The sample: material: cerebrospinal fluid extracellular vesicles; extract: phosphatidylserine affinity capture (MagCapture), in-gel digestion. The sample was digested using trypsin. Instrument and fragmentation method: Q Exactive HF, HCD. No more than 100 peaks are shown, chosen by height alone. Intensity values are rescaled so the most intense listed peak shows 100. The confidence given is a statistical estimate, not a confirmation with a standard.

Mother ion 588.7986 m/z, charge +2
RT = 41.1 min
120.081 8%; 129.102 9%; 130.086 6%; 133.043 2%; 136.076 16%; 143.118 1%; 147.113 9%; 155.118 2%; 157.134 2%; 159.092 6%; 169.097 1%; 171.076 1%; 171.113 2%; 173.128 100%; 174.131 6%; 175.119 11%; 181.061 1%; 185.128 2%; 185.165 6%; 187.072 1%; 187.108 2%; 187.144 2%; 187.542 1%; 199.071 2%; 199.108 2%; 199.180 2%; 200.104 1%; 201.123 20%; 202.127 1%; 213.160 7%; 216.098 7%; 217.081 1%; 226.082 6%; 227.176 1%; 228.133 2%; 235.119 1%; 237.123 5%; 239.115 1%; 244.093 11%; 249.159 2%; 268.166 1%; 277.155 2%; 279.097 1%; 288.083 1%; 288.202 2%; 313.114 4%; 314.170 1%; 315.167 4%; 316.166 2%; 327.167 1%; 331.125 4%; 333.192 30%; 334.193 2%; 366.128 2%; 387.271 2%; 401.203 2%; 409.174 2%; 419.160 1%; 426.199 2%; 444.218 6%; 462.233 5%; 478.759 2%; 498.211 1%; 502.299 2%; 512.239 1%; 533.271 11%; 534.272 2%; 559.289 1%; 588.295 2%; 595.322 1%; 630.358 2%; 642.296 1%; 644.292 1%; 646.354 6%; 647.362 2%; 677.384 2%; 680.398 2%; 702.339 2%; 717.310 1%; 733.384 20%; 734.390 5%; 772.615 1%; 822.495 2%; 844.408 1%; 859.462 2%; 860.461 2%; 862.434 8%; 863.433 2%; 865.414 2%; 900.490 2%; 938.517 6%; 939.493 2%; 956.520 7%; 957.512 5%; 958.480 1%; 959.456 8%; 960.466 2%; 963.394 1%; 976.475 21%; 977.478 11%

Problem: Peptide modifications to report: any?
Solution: Reportable modification: yes; deamidation on Q4.

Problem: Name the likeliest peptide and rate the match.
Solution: SLNQ(deam)SLAEWK
Match confidence: 99%
Runners-up: n/a

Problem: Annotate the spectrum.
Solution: 129.102 = y1-H2O+, 130.086 = y1-NH3+, 147.113 = y1+, 157.134 = internal LA-CO, 159.092 = imm(W), 173.128 = a2+, 174.131 = a2+ M+1, 185.128 = internal LA, 199.071 = internal Q(deam)S-H2O, 201.123 = b2+, 202.127 = b2+ M+1, 216.098 = internal NQ(deam)-CO, 217.081 = internal Q(deam)S, 228.133 = internal LN, 244.093 = internal NQ(deam), 313.114 = internal NQ(deam)S-H2O, 314.170 = internal LAE, 315.167 = b3+, 316.166 = y2-NH3+, 331.125 = internal NQ(deam)S, 333.192 = y2+, 334.193 = y2+ M+1, 401.203 = internal Q(deam)SLA, 426.199 = b4-H2O+, 444.218 = y3-H2O+, 462.233 = y3+, 533.271 = y4+, 534.272 = y4+ M+1, 646.354 = y5+, 647.362 = y5+ M+1, 733.384 = y6+, 734.390 = y6+ M+1, 844.408 = b8+, 862.434 = y7+, 863.433 = y7+ M+1, 959.456 = y8-NH3+, 960.466 = y8-NH3+ M+1, 976.475 = y8+, 977.478 = y8+ M+1

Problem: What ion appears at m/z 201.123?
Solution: That peak, m/z 201.123, is b2+: the first 2 residues (SL), charge 1+.